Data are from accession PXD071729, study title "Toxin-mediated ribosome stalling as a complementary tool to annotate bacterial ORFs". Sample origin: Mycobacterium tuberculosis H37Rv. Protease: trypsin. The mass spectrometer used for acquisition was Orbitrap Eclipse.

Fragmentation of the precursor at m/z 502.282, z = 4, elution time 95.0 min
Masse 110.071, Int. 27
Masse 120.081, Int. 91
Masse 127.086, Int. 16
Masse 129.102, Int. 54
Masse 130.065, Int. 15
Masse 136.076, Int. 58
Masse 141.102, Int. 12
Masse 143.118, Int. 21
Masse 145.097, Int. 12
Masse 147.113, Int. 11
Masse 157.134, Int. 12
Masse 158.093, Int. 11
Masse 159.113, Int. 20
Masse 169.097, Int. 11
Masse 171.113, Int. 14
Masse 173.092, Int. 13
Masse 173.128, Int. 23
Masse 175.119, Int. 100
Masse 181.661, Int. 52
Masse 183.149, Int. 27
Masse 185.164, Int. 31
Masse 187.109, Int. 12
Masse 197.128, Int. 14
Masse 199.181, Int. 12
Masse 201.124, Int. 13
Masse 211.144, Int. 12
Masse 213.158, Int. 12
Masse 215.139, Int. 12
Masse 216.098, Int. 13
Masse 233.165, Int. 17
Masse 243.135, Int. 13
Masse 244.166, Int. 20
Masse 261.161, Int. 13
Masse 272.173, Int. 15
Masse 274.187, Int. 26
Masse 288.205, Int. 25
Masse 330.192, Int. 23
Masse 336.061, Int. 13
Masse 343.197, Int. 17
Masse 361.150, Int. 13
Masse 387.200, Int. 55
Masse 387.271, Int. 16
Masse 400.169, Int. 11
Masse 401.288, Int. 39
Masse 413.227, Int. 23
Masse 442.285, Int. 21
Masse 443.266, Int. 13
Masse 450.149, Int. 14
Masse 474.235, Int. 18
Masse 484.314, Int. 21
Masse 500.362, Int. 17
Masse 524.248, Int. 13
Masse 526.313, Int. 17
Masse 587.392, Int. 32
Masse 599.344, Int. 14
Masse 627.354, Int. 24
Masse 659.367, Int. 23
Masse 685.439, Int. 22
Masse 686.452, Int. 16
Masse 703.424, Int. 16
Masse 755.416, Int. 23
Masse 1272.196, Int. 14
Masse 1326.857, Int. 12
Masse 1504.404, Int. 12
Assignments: y1 +R 175.119; y3 +TH 413.227; y4 +I 526.313; y5 +T 627.354; y7 +GA 755.416; y11++ 599.344; b2 +VP 197.128; y1-NH3 158.093; H immonium 110.071
Top candidate: VPIVGDDIKSQVGATITHR (confidence 0.90)
Modified residues: none
Monoisotopic mass: 2005.0956 Da
Bonds covered: 7 of 18
Source protein: Inositol-3-phosphate synthase (ino1, P9WKI1)
Species: Mycobacterium tuberculosis
Order not fixed by the main ion series: V1-P2, I3-I8, K9-V12, G13-A14, T17-H18